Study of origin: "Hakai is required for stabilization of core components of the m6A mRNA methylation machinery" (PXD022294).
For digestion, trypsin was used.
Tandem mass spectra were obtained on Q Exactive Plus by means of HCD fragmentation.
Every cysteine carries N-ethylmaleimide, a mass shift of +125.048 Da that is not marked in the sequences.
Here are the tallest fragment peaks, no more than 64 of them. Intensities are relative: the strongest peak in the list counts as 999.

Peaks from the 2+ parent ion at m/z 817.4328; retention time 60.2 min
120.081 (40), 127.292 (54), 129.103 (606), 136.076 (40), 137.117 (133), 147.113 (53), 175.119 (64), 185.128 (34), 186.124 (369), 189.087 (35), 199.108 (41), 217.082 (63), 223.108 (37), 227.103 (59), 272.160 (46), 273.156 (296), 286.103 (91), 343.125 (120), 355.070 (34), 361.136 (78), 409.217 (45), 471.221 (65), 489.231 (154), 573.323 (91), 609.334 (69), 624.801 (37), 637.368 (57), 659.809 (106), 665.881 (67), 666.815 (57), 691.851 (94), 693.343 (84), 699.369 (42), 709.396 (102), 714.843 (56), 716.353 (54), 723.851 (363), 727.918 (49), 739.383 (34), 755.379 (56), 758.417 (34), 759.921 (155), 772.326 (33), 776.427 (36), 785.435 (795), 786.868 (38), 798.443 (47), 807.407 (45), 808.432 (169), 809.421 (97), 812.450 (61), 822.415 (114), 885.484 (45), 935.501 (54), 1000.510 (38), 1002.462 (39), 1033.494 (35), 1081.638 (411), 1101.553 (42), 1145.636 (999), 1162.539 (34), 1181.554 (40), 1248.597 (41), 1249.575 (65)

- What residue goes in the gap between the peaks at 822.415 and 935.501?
  Subtraction gives 113.086, which matches the residue mass of leucine or isoleucine (L/I) (113.084).

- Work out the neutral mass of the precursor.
  That works out to 1632.851 Da: (m/z − 1.00728) × 2.

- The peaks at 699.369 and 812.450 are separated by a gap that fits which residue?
  It works out to 113.081, which fits leucine or isoleucine (L/I) (residue mass 113.084).

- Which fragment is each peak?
  1145.636 → y10
785.435 → parent-CH4SO^2
1081.638 → y10-CH4SO
273.156 → int. SGK
808.432 → parent-H2O^2
759.921 → y14^2
489.231 → b5
343.125 → b4-H2O
822.415 → y7
709.396 → y13^2
286.103 → b3-H2O
573.323 → y10^2
361.136 → b4
665.881 → y12^2
471.221 → b5-H2O
175.119 → y1
217.082 → b2
812.450 → b8
637.368 → y11^2
935.501 → y8
727.918 → y14-CH4SO^2
272.160 → int. SLA
699.369 → b7
189.087 → a2
758.417 → y7-CH4SO

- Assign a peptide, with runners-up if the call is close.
  DTSGKPLIQM(ox)SLATR
Probability: 99%

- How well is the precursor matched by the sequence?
  Error +0.3 ppm vs. calculated m/z 817.4325.

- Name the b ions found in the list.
  b2, b4, b5, b7 and b8.

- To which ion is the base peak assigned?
  m/z 1145.636 = y10; the last 10 residues (PLIQMSLATR), charge 1+.

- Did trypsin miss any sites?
  Zero.